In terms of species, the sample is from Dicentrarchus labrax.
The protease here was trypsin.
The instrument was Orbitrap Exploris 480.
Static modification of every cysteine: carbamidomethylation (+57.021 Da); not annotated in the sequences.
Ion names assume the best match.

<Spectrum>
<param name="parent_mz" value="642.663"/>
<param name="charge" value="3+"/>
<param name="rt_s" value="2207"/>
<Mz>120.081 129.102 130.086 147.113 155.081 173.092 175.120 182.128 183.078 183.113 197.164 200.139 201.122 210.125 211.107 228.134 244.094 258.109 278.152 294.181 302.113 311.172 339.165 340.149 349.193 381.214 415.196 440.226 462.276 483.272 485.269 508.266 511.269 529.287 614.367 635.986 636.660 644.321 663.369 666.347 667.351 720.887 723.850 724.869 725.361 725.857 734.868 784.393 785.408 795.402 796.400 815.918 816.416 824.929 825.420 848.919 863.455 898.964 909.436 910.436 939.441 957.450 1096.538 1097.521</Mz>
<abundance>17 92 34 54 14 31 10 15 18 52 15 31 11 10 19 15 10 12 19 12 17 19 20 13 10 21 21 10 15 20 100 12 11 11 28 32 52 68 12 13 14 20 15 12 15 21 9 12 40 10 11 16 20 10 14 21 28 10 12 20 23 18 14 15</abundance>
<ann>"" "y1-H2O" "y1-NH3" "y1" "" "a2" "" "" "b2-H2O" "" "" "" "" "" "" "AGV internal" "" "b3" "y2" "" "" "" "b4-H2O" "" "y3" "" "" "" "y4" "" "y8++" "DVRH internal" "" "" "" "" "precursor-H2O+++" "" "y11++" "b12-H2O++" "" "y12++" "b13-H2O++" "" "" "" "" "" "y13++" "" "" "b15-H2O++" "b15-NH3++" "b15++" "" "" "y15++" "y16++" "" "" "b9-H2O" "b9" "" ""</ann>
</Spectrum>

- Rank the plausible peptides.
  EAGVEDKIDVRHDIAMK
Est. probability: 0.99